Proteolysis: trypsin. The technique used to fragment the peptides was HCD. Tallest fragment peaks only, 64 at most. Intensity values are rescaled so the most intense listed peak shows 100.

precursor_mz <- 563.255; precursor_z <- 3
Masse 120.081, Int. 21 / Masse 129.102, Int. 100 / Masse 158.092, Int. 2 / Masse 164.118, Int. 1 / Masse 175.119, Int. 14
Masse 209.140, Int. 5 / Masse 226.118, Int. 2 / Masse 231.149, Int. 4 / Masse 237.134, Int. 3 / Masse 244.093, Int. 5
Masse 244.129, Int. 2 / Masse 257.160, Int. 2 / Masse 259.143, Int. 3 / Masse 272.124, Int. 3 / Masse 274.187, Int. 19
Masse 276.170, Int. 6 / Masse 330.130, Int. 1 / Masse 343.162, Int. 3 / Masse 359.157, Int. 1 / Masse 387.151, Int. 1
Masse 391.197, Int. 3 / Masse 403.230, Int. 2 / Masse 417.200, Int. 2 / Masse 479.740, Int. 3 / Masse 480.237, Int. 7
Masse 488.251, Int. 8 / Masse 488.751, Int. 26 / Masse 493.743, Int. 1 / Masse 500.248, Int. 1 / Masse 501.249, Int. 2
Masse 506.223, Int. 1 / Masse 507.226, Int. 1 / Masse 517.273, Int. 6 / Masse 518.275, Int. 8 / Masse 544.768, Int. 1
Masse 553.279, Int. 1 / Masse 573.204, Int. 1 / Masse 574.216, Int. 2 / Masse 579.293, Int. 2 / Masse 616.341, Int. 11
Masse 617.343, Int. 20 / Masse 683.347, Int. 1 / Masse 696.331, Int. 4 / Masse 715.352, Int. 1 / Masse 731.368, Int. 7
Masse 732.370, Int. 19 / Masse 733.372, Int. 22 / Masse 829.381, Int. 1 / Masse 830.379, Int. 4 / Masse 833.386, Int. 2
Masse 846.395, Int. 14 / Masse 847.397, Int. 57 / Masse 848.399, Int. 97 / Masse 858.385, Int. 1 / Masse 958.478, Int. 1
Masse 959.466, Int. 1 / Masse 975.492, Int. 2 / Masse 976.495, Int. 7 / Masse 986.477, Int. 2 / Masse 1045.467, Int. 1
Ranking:
* HVDQVM(+15.99)EHGEYATR (confidence 0.90)
Modifications: oxidation on M6 | Formula: C70H106N22O25S | Calculated monoisotopic mass: 1686.7420 Da | Backbone bonds with an ion: 6 of 13 | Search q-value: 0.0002 | Observed mass: 1686.743 Da | Order not shown by the fragments: H1-V2, D3-V5, M6-E7, G9-A12
Labelled peaks: 158.092 y1-NH3; 175.119 y1; 209.140 a2; 237.134 b2; 259.143 y2-NH3; 276.170 y2; 417.200 y7 2+; 579.293 b5; 696.331 y6; 833.386 y7; 1045.467 y9-CH4SO